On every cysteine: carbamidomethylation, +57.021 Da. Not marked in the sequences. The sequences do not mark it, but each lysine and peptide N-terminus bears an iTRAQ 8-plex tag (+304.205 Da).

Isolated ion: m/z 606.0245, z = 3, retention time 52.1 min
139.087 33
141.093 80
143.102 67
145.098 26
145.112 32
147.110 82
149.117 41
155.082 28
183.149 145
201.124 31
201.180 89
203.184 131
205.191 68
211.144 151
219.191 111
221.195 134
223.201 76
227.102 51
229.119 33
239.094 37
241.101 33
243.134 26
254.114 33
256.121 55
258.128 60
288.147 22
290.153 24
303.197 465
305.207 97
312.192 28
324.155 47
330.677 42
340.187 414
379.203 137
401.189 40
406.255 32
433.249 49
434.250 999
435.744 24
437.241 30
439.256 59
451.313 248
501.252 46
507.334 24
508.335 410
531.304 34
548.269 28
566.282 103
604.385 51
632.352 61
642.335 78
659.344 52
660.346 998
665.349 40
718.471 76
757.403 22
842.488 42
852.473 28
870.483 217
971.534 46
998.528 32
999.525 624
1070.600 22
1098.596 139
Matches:
#1 EPEPLEVLPGK | 99%
Calculated monoisotopic mass: 1815.0603 Da
Explained intensity: 74%
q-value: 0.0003
Neutral mass: 1815.052 Da
Order not shown by the fragments: none
Identified fragments: 155.082 -> internal PG; 183.149 -> internal PL-CO; 201.124 -> internal EV-CO; 211.144 -> internal PL; 227.102 -> internal PE; 229.119 -> internal EV; 243.134 -> internal LE; 303.197 -> y3(2+); 324.155 -> internal PEP; 340.187 -> internal EPL; 406.255 -> a1; 434.250 -> b1; 451.313 -> y1; 508.335 -> y2; 531.304 -> b2; 566.282 -> internal PEPLE; 632.352 -> a3; 642.335 -> b3-H2O; 660.346 -> b3; 665.349 -> internal PEPLEV; 718.471 -> y4; 757.403 -> b4; 842.488 -> a5; 852.473 -> b5-H2O; 870.483 -> b5; 971.534 -> a6; 999.525 -> b6; 1070.600 -> a7; 1098.596 -> b7

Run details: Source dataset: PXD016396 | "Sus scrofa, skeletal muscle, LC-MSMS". Organism(s): Sus scrofa domesticus. Muscle lysed in SDS/urea buffer with PMSF, reduced with TCEP, alkylated with iodoacetamide, trypsin digested, iTRAQ 8-plex labelled, pooled and fractionated; nano-LC-MS/MS on an Orbitrap instrument. Sample details: run type: fraction series; strain: Duroc x Landrace x Large White crossbred; material: longissimus dorsi skeletal muscle; multiplexed diets: control (1.31% lysine), lysine deficiency (0.83% lysine), lysine rescue, pooled reference; fraction: 8. Proteolysis was carried out with trypsin. Run on Orbitrap Fusion, fragmented with HCD.